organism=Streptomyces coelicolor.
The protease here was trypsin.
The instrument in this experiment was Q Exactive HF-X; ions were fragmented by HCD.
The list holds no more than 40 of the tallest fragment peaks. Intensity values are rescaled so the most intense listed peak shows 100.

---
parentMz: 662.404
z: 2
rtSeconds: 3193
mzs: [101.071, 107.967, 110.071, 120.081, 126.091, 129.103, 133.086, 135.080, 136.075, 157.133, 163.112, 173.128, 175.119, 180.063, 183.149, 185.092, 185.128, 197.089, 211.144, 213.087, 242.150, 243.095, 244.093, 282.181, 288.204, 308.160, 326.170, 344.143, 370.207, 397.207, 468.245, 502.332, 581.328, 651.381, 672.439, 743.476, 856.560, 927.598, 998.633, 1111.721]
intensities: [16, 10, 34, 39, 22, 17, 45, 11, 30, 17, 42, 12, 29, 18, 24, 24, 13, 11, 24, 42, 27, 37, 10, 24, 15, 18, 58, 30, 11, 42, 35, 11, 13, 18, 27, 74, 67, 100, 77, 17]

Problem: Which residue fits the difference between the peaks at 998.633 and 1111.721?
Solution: Gap of 113.088 observed, consistent with residue mass 113.084 for leucine or isoleucine (L/I).

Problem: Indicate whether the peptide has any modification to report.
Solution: Yes, it bears acetylation on K8.

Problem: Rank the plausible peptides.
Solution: DPLAALAK[Acetyl]TLIR (99%)

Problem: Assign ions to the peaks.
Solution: {"126.091": "imm K(ac)-NH3", "157.133": "LA-CO internal", "175.119": "y1", "183.149": "PL-CO internal", "185.092": "a2", "185.128": "LA internal", "211.144": "PL internal", "213.087": "b2", "242.150": "AK[Acetyl] internal", "282.181": "PLA internal", "288.204": "y2", "308.160": "b3-H2O", "326.170": "b3", "397.207": "b4", "468.245": "b5", "502.332": "y4", "581.328": "b6", "672.439": "y5", "743.476": "y6", "856.560": "y7", "927.598": "y8", "998.633": "y9", "1111.721": "y10"}

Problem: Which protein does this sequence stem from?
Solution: Malto-oligosyltrehalose trehalohydrolase (SCO6078, Q9ADI5), residues 330 to 341.

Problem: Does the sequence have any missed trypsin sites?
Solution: Zero missed sites.